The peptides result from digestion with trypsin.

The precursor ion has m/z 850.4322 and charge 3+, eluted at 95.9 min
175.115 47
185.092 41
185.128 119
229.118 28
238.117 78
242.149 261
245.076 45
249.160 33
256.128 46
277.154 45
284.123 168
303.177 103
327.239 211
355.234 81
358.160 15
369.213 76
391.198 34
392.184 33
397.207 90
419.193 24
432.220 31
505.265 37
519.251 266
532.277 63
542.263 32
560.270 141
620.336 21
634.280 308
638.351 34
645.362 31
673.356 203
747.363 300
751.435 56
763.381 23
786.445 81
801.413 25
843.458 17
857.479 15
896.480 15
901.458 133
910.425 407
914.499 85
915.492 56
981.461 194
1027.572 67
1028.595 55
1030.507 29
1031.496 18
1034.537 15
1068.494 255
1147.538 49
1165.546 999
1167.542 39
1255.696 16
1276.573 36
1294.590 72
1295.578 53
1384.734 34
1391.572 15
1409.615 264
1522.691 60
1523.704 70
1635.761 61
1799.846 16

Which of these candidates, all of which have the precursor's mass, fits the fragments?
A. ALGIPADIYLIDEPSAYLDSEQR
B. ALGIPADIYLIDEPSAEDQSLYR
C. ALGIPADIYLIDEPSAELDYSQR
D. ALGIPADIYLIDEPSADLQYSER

Answer: A
Matched b and y ions stand at 21 for A, 18 for B, 19 for C and 18 for D.

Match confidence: 0.99
Peak identities: {"PS internal": 185.09, "b2+": 185.13, "DI internal": 229.12, "PSA-H2O internal": 238.12, "b3+": 242.15, "DE internal": 245.08, "IY-CO internal": 249.16, "PSA internal": 256.13, "IY internal": 277.15, "PAD internal": 284.12, "y2+": 303.18, "a4+": 327.24, "b4+": 355.23, "IDE internal": 358.16, "DIY internal": 392.18, "IPAD internal": 397.21, "PSAY internal": 419.19, "y3+": 432.22, "DIYL internal": 505.27, "y4+": 519.25, "PSAYL internal": 532.28, "PADIY internal": 560.27, "b7-H2O+": 620.34, "y5+": 634.28, "b7+": 638.35, "PADIYL internal": 673.36, "y6+": 747.36, "b8+": 751.44, "b9-H2O+": 896.48, "y7+": 910.43, "b9+": 914.50, "y8+": 981.46, "b10+": 1027.57, "y9+": 1068.49, "y10-H2O+": 1147.54, "y10+": 1165.55, "b12+": 1255.70, "y11-H2O+": 1276.57, "y11+": 1294.59, "b13+": 1384.73, "y12+": 1409.62, "y13+": 1522.69, "y13+ isotope": 1523.70}